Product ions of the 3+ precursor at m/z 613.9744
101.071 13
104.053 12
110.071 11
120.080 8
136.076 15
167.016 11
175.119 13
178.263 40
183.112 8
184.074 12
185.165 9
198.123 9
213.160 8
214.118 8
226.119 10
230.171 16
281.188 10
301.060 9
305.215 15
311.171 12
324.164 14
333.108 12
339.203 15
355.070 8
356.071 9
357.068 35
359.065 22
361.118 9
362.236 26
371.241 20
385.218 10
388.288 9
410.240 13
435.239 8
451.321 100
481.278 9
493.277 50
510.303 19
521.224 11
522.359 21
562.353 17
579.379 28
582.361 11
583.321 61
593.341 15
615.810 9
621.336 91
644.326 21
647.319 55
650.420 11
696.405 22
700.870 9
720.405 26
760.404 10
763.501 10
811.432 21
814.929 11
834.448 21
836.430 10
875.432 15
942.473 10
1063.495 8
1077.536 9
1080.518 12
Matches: {"[TMTpro]-GMQVNMDIPDM[Oxidation]LR": "99%"}
Modified residues: a TMTpro tag on the N-terminus and oxidation on M11
Calculated mass: 1838.9014 Da
Precursor error: +0.0 ppm
Matched intensity: 46%
Bonds covered: 10 of 12
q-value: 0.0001
From protein: Nebulette (Nebl, B7ZCI2)
Measured neutral mass: 1838.901 Da
Order not shown by the fragments: P9-D10, M11-L12
Fragment assignments:
101.071,imm Q
104.053,imm M
175.119,y1
305.215,whole tag
324.164,y5++
361.118,internal NMD
362.236,b1
371.241,y3-CH4SO
435.239,y3
493.277,b2
583.321,y5-CH4SO
593.341,a3
621.336,b3
647.319,y5
696.405,y6-CH4SO
720.405,b4
760.404,y6
811.432,y7-CH4SO
834.448,b5
875.432,y7
942.473,y8-CH4SO
1063.495,b7-NH3
1080.518,b7

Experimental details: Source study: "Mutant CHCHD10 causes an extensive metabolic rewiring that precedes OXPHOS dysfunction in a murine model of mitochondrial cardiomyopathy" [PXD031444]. The analysed material came from Mus musculus. Experimental condition: material: heart. The digest was prepared with trypsin. MS/MS on Orbitrap Fusion Lumos, fragmentation by HCD.